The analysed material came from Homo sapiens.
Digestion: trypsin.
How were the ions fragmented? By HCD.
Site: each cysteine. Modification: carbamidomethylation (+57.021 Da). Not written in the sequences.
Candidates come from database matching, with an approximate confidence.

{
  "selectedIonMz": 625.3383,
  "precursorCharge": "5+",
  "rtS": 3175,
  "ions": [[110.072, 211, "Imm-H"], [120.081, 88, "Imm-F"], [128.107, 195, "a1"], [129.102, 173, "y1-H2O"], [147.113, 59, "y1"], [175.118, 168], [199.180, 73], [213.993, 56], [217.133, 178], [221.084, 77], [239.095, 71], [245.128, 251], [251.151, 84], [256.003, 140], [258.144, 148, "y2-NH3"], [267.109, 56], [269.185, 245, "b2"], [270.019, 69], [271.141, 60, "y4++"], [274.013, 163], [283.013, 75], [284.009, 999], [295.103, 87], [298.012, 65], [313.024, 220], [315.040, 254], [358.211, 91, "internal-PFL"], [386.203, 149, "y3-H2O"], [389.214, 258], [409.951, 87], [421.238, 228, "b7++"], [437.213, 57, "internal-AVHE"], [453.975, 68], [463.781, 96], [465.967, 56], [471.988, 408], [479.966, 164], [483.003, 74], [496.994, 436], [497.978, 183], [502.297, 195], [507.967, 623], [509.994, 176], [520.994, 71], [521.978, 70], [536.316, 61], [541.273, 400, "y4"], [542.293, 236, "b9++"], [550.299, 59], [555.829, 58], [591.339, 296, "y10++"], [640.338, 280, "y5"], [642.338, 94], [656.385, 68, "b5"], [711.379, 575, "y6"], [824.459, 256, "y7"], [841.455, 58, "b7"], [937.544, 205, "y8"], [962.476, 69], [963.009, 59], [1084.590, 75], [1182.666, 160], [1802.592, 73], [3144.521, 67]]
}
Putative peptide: (ac)-LLLHHANIESANKDELTPFLLAVHEQK (confidence 90%)
Monoisotopic mass: 3121.6560 Da
Mass error: -0.3 ppm
Bond coverage: 11 of 26
Precursor neutral mass: 3121.655 Da
Stretches of unproven order: L1-L2, L3-H5, A6-N7, I8-E9, S10-T17, P18-F19, H24-Q26